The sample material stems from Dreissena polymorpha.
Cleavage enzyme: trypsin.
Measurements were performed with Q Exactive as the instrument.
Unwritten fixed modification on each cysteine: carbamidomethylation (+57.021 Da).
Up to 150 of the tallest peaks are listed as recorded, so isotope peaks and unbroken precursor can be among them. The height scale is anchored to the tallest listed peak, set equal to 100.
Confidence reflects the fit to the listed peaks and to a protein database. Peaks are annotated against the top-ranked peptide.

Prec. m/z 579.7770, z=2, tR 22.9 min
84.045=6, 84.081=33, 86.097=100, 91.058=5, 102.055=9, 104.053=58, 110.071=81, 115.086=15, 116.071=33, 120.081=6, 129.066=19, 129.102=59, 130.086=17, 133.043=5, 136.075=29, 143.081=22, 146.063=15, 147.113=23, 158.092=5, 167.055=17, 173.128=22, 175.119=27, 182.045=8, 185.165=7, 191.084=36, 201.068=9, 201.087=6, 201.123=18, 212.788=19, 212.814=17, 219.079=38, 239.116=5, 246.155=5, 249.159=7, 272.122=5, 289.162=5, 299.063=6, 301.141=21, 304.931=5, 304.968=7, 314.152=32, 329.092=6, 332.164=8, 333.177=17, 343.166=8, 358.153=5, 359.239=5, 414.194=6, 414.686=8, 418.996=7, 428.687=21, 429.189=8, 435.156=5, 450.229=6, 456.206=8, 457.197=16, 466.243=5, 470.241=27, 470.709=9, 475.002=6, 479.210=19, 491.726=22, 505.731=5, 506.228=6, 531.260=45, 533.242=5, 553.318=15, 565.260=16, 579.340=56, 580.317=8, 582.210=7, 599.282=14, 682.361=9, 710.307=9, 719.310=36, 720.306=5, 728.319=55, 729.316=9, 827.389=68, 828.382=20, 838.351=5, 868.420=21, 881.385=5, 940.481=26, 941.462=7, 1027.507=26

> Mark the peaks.
- y1, 147.113
- y3, 333.177
- y4, 470.241
- y5, 599.282
- y6, 728.319
- y7, 827.389
- y7^2, 414.194
- y8, 940.481
- y9, 1027.507
- b2, 219.079
- b3, 332.164
- y1-H2O, 129.102
- y1-NH3, 130.086
- y6-H2O, 710.307
- b2-H2O, 201.068
- b3-H2O, 314.152
- a2, 191.084
- internal-SI-CO, 173.128
- internal-SI, 201.123
- imm(E-H2O), 84.045
- imm(K-NH3), 84.081
- imm(L/I), 86.097
- imm(E), 102.055
- imm(M), 104.053
- imm(H), 110.071
- y6 M+1, 729.316

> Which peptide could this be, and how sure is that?
MSIVEEHGEK (0.99)